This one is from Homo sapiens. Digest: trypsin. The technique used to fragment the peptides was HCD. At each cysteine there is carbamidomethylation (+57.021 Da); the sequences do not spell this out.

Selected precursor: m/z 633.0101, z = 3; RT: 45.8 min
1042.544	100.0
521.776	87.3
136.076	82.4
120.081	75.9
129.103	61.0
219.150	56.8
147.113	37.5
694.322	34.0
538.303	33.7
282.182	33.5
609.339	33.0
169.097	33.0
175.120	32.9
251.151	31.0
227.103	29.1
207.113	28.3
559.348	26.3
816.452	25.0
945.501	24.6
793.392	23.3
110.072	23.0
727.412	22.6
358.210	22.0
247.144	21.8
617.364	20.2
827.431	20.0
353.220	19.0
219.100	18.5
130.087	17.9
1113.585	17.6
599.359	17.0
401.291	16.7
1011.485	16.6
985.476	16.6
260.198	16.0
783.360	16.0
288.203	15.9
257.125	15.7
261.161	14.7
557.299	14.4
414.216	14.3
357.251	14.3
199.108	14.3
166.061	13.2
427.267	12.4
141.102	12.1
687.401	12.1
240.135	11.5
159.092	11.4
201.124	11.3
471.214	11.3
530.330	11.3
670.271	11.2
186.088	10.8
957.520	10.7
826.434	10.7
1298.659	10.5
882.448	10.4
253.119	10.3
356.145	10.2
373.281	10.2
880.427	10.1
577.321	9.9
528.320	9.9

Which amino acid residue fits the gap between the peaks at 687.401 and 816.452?
They sit 129.051 apart, and that matches glutamate (E) (residue mass 129.043).

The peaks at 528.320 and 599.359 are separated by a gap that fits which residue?
Gap: 71.039 | Match: alanine (A) | Residue mass: 71.037

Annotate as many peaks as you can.
m/z 120.081: imm F
m/z 129.103: y1-H2O
m/z 130.087: y1-NH3
m/z 147.113: y1
m/z 219.150: a2
m/z 247.144: b2
m/z 257.125: internal AGQ
m/z 260.198: y2
m/z 282.182: internal PAL
m/z 353.220: internal PALA
m/z 356.145: internal PEE
m/z 373.281: y3
m/z 521.776: y9++
m/z 528.320: b5
m/z 538.303: internal PALAGQ
m/z 557.299: y10++
m/z 559.348: y5
m/z 599.359: b6
m/z 670.271: internal PEEQGE
m/z 687.401: y6
m/z 816.452: y7
m/z 945.501: y8
m/z 1042.544: y9
m/z 1113.585: y10
m/z 1298.659: y12

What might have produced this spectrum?
#1 VFPALAGQAPEEQGEIIK (99%)

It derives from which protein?
SCAN domain-containing protein 3 (SCAND3, Q6R2W3), residues 7 to 24.